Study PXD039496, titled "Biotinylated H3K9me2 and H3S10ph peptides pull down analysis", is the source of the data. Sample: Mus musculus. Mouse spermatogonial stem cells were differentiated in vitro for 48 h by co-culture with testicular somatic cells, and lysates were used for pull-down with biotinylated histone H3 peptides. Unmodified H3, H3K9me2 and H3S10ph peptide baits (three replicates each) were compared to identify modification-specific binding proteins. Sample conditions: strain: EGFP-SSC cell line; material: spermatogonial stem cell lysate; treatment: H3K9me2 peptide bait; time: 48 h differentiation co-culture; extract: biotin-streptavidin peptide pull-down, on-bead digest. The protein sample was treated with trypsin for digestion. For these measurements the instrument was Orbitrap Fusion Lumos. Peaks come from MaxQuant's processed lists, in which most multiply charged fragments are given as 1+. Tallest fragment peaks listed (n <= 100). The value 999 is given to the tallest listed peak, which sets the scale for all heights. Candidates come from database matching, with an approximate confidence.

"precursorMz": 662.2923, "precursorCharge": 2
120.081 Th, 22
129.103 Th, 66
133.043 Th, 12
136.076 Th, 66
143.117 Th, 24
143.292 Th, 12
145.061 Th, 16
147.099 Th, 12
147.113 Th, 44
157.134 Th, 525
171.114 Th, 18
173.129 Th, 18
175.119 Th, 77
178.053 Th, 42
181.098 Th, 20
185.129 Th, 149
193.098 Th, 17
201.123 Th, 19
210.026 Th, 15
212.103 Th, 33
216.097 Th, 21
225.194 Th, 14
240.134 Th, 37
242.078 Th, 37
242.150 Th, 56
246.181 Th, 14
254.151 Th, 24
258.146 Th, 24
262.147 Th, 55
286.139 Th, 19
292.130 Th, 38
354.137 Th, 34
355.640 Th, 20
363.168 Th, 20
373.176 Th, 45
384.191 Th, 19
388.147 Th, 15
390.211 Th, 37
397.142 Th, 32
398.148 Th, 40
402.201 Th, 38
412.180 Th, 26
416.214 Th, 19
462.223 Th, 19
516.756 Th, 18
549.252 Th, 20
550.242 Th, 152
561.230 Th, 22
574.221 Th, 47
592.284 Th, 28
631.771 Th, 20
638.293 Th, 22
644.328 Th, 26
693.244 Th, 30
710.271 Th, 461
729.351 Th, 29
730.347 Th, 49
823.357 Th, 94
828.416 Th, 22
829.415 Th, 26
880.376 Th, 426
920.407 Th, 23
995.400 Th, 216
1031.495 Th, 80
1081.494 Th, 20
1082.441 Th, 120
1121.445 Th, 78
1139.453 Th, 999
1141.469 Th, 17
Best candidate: AIGSDGLC(cam)C(cam)QSR (99%)
Mods: carbamidomethylation on C8 and carbamidomethylation on C9
Precursor error: -0.5 ppm
Matched intensity: 75%
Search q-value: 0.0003
From protein: ATP-dependent RNA helicase DDX1 (Ddx1, Q91VR5)
Location: 103-114
Measured neutral mass: 1322.570 Da
Residues whose order the peaks leave open: A1-I2
Annotated peaks: {"133.043": "imm C(cam)", "143.117": "internal IG-CO", "145.061": "internal GS", "157.134": "a2", "171.114": "internal IG", "175.119": "y1", "185.129": "b2", "216.097": "internal QS", "240.134": "internal IGS-H2O", "242.150": "b3", "258.146": "internal IGS", "262.147": "y2", "286.139": "internal DGL", "390.211": "y3", "412.180": "y6 2+", "550.242": "y4", "561.230": "y10-H2O 2+", "693.244": "y5-NH3", "710.271": "y5", "823.357": "y6", "880.376": "y7", "995.400": "y8", "1082.441": "y9", "1121.445": "y10-H2O", "1139.453": "y10"}